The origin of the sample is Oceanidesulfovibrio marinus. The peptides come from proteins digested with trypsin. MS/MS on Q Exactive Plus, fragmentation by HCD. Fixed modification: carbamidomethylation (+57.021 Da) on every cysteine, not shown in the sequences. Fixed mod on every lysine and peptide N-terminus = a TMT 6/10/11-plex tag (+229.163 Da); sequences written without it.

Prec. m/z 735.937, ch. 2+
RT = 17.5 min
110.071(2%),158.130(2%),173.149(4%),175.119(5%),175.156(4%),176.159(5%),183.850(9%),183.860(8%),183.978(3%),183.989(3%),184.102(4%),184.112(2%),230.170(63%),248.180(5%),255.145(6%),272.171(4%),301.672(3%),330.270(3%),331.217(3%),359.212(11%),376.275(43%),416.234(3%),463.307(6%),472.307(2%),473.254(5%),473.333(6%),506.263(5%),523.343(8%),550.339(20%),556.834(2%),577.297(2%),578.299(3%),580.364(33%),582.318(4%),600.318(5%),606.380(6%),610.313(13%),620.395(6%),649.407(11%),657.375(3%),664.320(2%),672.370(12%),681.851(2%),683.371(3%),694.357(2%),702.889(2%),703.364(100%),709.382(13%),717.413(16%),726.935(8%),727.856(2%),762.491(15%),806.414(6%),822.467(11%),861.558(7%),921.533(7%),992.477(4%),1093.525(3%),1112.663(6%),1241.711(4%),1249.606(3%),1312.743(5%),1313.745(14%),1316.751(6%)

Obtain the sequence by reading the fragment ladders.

Precursor record: m/z 735.937 | charge 2+ | neutral mass 1469.859 Da.

y ladder from the C-terminus, baseline water + proton = 19.018:
y1 376.275: +357.257 = K(+229.16)
y2 463.307: +87.032 = S
y3 550.339: +87.032 = S
y4 649.407: +99.068 = V
y5 762.491: +113.084 = L/I
y6 861.558: +99.067 = V
y ion 1112.663: +251.105 = possibly H + N (order not shown)
Last y ion to whole peptide (MH+): 358.20 = E with the terminal +229.16

From the N-terminus, the b series, with one proton (1.007) as its origin:
b1 359.212: +358.205 = E with the terminal +229.16
b2 416.234: +57.022 = G
b3 473.254: +57.020 = G
b4 610.313: +137.059 = H
b5 709.382: +99.069 = V
b6 822.467: +113.085 = L/I
b7 921.533: +99.066 = V
From the end of the b ladder to the whole peptide (MH+, less water): 531.32 = a gap (residues unknown)

The assignment is EGGHVLVSSK, and calculation gives its mass as 1469.861 Da. The masses do not tell L from I, so that choice is not read from the ladders.

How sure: 99%
Identified fragments: y1 = 376.275 | y2 = 463.307 | y3 = 550.339 | y4 = 649.407 | y5 = 762.491 | y6 = 861.558 | y9 = 1112.663 | y9(2+) = 556.834 | b1 = 359.212 | b2 = 416.234 | b3 = 473.254 | b4 = 610.313 | b5 = 709.382 | b6 = 822.467 | b7 = 921.533 | a1 = 331.217 | a4 = 582.318 | prec-H2O(2+) = 726.935 | H immonium = 110.071 | tag ion = 230.170